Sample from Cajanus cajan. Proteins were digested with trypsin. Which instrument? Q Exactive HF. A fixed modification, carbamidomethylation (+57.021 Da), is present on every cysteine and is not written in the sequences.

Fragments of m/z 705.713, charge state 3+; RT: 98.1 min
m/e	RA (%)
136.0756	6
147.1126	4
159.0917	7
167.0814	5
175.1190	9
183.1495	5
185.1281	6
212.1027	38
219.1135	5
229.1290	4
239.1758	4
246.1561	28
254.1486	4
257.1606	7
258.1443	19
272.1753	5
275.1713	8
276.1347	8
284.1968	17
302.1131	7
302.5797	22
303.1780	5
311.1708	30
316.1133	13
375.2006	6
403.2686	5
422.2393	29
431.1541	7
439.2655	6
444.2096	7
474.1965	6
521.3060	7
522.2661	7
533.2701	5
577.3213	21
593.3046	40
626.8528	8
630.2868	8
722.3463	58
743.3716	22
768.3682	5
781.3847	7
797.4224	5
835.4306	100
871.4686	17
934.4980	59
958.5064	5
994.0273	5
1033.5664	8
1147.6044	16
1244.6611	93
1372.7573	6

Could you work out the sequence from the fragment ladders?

The precursor m/z of 705.713 at charge 3+ translates to a neutral mass of 2114.117 Da.

Beginning at water plus a proton (19.018), read the y ions from the C-terminus:
y1 175.1190: +156.1012 = R
y2 246.1561: +71.0371 = A
y3 375.2006: +129.0445 = E
y4 522.2661: +147.0655 = F
y5 593.3046: +71.0385 = A
y6 722.3463: +129.0417 = E
y7 835.4306: +113.0843 = L/I
y8 934.4980: +99.0674 = V
y9 1033.5664: +99.0684 = V
y10 1147.6044: +114.0380 = N
y11 1244.6611: +97.0567 = P
y12 1372.7573: +128.0962 = K
From the final y ion to the whole peptide (MH+): 742.37 = a gap (residues unknown)

The b series goes from the N-terminus, and its starting value is a proton (1.007):
b 444.2096: +443.2023 = a gap (residues unknown)
b 630.2868: +186.0772 = W
b 743.3716: +113.0848 = L/I
b 871.4686: +128.0970 = K

Result: <gap 443.2023>WLKPNVVLEAFEAR, incomplete where a mass is shown. Read L as L or I.

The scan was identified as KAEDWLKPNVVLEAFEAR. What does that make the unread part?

KAED accounts for the 443.2023 gap (calc. 443.202).
Whole peptide: calculated 2114.116 Da, measured 2114.117.

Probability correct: 99%
Marked peaks: 175.12 y1; 246.16 y2; 375.20 y3; 522.27 y4; 593.30 y5; 722.35 y6; 835.43 y7; 934.50 y8; 1033.57 y9; 1147.60 y10; 1244.66 y11; 1372.76 y12; 958.51 y16 2+; 444.21 b4; 630.29 b5; 743.37 b6; 871.47 b7; 229.13 y2-NH3; 311.17 b3-H2O; 533.27 b9-NH3 2+; 212.10 int PN; 219.11 int AF; 302.11 int DW; 316.11 int AED; 431.15 int EDW; 439.27 int KPNV; 159.09 immonium W